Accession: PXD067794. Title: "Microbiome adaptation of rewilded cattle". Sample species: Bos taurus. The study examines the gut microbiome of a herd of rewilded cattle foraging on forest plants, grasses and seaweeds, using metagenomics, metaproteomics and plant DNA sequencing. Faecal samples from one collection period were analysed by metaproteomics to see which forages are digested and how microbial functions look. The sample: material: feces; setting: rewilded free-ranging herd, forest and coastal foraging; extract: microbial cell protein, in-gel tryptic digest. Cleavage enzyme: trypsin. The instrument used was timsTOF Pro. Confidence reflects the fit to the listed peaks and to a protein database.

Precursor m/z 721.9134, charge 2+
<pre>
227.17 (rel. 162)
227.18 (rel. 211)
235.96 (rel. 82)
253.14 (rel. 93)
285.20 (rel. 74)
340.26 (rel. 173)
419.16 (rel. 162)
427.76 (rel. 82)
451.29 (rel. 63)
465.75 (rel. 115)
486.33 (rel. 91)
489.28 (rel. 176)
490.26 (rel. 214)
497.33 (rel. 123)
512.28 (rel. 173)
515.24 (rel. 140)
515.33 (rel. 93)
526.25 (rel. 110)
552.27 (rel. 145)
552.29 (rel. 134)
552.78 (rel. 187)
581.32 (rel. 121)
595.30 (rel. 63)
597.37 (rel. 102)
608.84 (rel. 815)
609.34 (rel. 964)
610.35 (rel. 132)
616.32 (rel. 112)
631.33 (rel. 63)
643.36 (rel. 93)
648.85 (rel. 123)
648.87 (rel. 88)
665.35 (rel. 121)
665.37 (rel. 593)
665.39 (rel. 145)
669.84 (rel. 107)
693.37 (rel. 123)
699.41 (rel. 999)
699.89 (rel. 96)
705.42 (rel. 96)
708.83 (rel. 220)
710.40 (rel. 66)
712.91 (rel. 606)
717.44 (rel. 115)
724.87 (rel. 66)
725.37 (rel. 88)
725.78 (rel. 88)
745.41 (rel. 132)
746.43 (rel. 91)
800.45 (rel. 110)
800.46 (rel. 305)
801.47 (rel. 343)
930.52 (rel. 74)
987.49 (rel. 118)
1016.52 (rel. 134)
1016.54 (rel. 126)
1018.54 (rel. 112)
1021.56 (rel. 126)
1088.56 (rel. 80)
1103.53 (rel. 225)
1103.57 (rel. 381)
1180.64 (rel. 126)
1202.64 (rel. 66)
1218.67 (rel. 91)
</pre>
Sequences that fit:
1) LLLSSETPIEGRK, 99%
Modified residues: none
Molecular formula: C63H111N17O21
Calculated mass: 1441.8140 Da
Precursor error: -1.2 ppm
Matched intensity: 48%
Backbone bonds with an ion: 8 of 12
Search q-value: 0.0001
Protein match: Adipocyte plasma membrane-associated protein (APMAP, Q3T0E5)
Location: 183-195
Species: Bos taurus
Precursor neutral mass: 1441.812 Da
Residues the ladder does not order: S5-E6, P8-I9, E10-R12
Assigned peaks:
mz,ion
489.28,y4
699.41,y6
800.46,y7
1016.54,y9
1103.57,y10
552.29,y10^2
608.84,y11^2
665.37,y12^2
227.17,b2
340.26,b3
643.36,b6
648.87,b12^2
712.91,precursor-18^2
609.34,y11^2+i